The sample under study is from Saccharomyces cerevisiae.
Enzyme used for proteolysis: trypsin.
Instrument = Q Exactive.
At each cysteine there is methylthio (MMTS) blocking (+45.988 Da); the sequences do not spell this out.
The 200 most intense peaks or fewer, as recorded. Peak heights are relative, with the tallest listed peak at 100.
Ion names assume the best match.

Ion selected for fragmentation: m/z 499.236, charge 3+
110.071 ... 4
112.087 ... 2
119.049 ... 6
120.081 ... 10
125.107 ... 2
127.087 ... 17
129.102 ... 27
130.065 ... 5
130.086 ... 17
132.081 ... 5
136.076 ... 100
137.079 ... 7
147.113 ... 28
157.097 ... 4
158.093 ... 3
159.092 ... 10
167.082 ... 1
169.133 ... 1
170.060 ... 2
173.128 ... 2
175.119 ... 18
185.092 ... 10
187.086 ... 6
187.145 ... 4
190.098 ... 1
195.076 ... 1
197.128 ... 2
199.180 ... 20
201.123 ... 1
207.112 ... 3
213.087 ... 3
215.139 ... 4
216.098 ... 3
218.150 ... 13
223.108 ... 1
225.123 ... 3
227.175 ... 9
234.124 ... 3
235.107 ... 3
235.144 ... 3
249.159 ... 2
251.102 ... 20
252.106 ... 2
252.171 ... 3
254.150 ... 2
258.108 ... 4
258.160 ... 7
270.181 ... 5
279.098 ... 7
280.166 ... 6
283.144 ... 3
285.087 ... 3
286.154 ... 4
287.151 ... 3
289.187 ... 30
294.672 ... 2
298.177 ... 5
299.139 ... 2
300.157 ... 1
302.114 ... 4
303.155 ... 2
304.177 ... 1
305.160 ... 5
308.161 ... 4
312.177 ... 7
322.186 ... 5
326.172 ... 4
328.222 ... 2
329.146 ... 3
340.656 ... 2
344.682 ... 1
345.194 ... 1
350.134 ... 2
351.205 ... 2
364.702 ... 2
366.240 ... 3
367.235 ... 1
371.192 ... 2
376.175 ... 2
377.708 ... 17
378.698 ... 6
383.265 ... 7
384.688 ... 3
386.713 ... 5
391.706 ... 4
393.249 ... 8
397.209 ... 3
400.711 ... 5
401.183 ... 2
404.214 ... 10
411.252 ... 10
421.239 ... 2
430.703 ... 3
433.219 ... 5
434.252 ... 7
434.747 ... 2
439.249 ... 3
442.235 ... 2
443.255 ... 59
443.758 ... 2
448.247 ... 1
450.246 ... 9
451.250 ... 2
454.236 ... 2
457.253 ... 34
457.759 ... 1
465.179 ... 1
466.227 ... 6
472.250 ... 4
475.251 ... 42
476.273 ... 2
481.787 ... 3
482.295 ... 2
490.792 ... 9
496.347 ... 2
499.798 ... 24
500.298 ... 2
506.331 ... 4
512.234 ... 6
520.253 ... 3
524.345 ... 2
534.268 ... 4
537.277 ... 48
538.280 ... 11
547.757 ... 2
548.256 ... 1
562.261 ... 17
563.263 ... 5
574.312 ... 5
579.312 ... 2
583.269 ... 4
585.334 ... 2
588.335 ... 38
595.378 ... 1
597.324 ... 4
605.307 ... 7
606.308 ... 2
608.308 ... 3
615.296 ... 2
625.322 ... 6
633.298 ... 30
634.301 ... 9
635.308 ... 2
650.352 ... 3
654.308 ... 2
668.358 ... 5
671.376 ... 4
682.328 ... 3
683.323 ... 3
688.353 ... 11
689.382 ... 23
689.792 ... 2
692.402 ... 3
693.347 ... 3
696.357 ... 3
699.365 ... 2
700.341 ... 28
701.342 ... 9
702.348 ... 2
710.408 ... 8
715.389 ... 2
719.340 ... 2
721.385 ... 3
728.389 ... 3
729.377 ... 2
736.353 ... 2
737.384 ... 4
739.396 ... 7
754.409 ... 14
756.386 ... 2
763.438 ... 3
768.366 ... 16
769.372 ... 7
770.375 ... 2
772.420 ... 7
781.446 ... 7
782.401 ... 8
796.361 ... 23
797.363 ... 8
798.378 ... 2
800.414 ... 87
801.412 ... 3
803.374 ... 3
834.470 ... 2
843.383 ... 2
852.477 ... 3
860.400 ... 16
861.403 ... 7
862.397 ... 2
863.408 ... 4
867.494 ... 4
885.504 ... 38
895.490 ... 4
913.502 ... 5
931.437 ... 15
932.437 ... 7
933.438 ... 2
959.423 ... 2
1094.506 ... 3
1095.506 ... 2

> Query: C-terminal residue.
Arginine (R).

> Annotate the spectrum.
175.119 = y1 +R, 322.186 = y2 +F, 450.246 = y3 +Q, 537.277 = y4 +S, 700.341 = y5 +Y, 863.408 = y6 +Y, 304.177 = b2 +FR, 433.219 = b3 +E, 562.261 = b4 +E, 633.298 = b5 +A, 796.361 = b6 +Y, 959.423 = b7 +Y, 158.093 = y1-17, 305.160 = y2-17, 520.253 = y4-17, 682.328 = y5-18, 287.151 = b2-17, 534.268 = a4, 605.307 = a5, 768.366 = a6, 112.087 = imm R-17, 120.081 = imm F, 136.076 = imm Y, 137.079 = imm Y M+1, 451.250 = y3 M+1, 538.280 = y4 M+1, 563.263 = b4 M+1, 606.308 = a5 M+1, 634.301 = b5 M+1, 635.308 = b5 M+2, 701.342 = y5 M+1, 702.348 = y5 M+2, 769.372 = a6 M+1, 770.375 = a6 M+2, 797.363 = b6 M+1

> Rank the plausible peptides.
FREEAYYSQFR (near certain)

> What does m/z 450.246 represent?
m/z 450.246 = y3; the last 3 residues (QFR), charge 1+.

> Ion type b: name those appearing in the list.
b2, b3, b4, b5, b6 and b7.

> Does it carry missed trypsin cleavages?
No cut occurred after R2, so the count is 1.

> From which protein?
tRNA threonylcarbamoyladenosine dehydratase 2 (TCD2, P36101), residues 437 to 447.